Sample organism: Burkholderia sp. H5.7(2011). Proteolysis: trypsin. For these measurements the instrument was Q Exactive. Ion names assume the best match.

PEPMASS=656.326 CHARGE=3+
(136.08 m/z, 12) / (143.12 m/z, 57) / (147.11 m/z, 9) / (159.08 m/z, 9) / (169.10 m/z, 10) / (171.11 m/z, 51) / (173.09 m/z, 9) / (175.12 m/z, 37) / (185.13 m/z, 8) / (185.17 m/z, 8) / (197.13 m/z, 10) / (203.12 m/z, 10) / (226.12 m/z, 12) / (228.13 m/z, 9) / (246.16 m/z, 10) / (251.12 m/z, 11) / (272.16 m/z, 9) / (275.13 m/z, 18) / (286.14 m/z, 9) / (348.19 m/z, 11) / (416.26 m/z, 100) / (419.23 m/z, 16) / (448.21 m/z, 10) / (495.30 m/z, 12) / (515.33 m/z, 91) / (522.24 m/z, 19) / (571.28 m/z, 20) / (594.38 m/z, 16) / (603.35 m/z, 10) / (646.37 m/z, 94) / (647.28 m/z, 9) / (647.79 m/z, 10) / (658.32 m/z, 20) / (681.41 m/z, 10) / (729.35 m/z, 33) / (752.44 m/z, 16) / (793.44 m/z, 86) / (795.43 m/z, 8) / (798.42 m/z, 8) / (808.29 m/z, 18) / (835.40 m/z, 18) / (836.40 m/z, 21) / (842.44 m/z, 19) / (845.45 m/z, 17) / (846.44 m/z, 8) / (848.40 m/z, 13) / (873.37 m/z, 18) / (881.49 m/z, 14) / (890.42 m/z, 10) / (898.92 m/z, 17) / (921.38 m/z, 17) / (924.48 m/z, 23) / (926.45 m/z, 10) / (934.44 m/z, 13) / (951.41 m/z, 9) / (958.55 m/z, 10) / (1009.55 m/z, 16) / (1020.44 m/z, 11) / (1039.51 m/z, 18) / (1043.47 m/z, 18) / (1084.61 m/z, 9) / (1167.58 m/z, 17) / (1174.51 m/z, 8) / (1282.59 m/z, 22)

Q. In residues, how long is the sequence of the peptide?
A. It contains 18 residues.

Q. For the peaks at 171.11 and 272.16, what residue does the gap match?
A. Spacing 101.05 -> threonine (T), residue mass 101.05.

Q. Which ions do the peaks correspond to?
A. 416.26 y4, 646.37 y6, 515.33 y5, 793.44 y7, 143.12 a2, 171.11 b2, 175.12 y1, 924.48 y8, 1282.59 y11, 522.24 b10 2+, 1043.47 b10, 1039.51 y9, 898.92 y16 2+, 1167.58 y10, 934.44 y17 2+, 848.40 y15 2+, 890.42 y16-NH3 2+, 246.16 y2, 272.16 b3, 159.08 TG internal, 173.09 AT internal, 1174.51 b11, 185.13 LA internal

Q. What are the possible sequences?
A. VATGNNKDQDMFMVGLAR
Match probability: 0.99
Could also be: none found
Looks chimeric with: RLPGAVSAEQLNQALASNK (3+, m/z 656.36): 147.11 y1, 348.19 y3, 419.23 y4, 495.30 b5, 594.38 b6, 603.35 y6, 752.44 b8, 845.45 y8